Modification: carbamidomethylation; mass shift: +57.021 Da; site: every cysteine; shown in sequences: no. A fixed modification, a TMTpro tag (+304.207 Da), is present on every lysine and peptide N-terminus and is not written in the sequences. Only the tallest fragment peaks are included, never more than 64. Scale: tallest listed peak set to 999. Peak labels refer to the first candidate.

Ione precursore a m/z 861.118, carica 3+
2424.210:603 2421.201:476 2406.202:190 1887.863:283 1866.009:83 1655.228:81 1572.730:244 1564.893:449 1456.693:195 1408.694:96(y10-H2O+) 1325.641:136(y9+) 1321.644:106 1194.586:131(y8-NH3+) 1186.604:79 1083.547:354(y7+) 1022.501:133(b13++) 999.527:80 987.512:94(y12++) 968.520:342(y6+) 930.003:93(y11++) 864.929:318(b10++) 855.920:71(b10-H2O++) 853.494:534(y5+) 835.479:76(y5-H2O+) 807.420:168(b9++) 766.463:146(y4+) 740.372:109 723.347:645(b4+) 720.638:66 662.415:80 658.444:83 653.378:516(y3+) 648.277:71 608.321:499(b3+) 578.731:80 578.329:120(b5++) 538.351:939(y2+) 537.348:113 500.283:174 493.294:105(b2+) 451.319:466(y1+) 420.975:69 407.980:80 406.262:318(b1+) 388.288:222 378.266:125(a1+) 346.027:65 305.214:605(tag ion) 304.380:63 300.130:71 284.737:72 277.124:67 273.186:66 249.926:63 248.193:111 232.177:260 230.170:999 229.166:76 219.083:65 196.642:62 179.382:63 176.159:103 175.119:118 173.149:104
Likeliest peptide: TSDDKTNQDDSLDSK
Confidence in the match: 99%
Theoretical neutral mass: 2580.3337 Da | Cleavages seen: 13 of 14 | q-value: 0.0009 | Protein match: Protein sel-1 homolog 1 (Sel1l, Q9Z2G6) | Position in protein: 23-37 | Protein's organism: Mus musculus | Specificity: one end was not made by the enzyme

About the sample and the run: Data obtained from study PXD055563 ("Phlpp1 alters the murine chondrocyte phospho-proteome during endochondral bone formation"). In terms of species, the sample is from Mus musculus. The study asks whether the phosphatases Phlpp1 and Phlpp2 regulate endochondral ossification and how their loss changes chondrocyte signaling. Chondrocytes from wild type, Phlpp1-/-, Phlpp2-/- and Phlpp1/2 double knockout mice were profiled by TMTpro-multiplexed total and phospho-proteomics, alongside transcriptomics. Sample details: material: chondrocytes; extract: total protein (unenriched); fraction: 06. Proteins were subjected to digestion with trypsin. The measurements were made on Orbitrap Fusion Lumos.